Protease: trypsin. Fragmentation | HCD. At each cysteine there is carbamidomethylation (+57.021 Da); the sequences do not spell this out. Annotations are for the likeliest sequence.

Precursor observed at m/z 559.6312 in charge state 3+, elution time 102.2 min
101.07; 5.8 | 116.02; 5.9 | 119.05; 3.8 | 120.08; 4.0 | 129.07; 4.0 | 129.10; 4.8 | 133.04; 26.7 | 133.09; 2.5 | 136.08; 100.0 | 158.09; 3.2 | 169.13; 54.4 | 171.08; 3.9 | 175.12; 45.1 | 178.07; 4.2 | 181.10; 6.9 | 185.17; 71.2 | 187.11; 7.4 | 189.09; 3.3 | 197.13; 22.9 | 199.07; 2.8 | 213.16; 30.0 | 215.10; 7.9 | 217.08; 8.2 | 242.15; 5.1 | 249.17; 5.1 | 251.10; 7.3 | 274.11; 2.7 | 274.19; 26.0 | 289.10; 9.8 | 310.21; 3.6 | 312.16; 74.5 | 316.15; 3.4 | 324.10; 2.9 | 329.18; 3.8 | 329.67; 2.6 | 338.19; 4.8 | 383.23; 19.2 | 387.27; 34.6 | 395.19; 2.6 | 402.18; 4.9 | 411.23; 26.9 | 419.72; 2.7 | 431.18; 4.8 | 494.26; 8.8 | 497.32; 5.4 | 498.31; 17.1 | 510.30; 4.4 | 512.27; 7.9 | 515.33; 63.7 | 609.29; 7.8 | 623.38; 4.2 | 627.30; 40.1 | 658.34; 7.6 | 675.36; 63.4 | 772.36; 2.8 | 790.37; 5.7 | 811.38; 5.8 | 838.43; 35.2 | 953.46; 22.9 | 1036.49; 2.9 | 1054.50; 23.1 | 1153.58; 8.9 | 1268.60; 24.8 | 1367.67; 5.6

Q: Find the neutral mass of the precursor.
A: Result 1675.872 Da; calc: (m/z − 1.00728) × 3.

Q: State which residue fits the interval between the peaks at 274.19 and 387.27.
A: Gap: 113.08 | Match: leucine or isoleucine (L/I) | Residue mass: 113.08

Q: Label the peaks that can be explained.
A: {"imm. Q": 101.07, "imm. C(cam)": 133.04, "imm. Y": 136.08, "y1-NH3": 158.09, "int(PV-CO)": 169.13, "y1": 175.12, "a2": 185.17, "int(VN[Deamidated]-CO)": 187.11, "int(TD-CO)": 189.09, "int(PV)": 197.13, "int(TD-H2O)": 199.07, "b2": 213.16, "int(VN[Deamidated])": 215.10, "int(TD)": 217.08, "int(QL)": 242.15, "y2": 274.19, "int(CQ)": 289.10, "b3": 310.21, "int(PVN[Deamidated])": 312.16, "int(N[Deamidated]VT)": 316.15, "int(YC)": 324.10, "y5-NH3^2": 329.67, "y5^2": 338.19, "y3": 387.27, "int(CQL)": 402.18, "int(PVN[Deamidated]V)": 411.23, "y6^2": 419.72, "int(N[Deamidated]VTD)": 431.18, "y4-H2O": 497.32, "y4-NH3": 498.31, "int(PVN[Deamidated]VT)": 512.27, "y4": 515.33, "b6": 623.38, "int(PVN[Deamidated]VTD)": 627.30, "y5-NH3": 658.34, "y5": 675.36, "y6": 838.43, "y7": 953.46, "y8-H2O": 1036.49, "y8": 1054.50, "y9": 1153.58, "y10": 1268.60, "y11": 1367.67}

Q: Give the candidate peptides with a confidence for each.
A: VLPVN[Deamidated]VTDYCQLVR, probability 0.99

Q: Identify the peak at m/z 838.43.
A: The signal at m/z 838.43 is annotated y6: the last 6 residues (YCQLVR), charge 1+.

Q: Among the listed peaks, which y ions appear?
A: y1, y2, y3, y4, y5, y6, y7, y8, y9, y10 and y11.

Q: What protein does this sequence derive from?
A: Fibrillin-1 (FBN1, P35555), residues 444 to 457.